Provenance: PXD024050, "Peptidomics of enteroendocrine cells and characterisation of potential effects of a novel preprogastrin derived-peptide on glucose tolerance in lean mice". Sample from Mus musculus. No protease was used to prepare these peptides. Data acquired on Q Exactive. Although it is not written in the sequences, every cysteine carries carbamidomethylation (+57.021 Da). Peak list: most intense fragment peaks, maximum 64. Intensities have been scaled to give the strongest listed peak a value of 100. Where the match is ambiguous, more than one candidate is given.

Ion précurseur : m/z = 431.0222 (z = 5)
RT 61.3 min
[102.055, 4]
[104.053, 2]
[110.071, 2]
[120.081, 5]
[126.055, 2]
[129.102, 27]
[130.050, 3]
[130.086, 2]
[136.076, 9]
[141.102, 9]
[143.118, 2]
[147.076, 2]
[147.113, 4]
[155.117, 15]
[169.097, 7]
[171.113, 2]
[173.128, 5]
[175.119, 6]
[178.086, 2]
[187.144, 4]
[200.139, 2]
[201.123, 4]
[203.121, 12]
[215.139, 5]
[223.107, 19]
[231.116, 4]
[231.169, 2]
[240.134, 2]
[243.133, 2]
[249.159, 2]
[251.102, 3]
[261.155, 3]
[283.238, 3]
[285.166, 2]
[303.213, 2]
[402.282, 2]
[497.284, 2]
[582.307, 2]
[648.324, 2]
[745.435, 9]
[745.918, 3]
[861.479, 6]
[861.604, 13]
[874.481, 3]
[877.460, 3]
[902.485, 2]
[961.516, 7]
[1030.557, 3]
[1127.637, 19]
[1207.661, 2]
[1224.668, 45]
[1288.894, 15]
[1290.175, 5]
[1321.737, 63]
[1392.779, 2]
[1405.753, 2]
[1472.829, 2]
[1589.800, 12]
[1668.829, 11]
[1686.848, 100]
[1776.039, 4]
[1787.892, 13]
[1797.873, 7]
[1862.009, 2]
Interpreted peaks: 102.055: immonium E; 136.076: immonium Y; 175.119: y1; 223.107: a2; 251.102: b2; 745.435: y6; 874.481: y7; 961.516: y8; 1589.800: y13; 1668.829: y14-H2O; 1686.848: y14; 1787.892: y15
Shortlist:
* SYLTPVRDEESESQRKAR [90%]
Share of listed intensity explained: 36%; Backbone bonds with an ion: 8 of 17; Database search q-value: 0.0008; Taxon: Mus musculus; Precursor neutral mass: 2150.075 Da; Order taken from the database: S1-Y2, V6-E10, S13-A17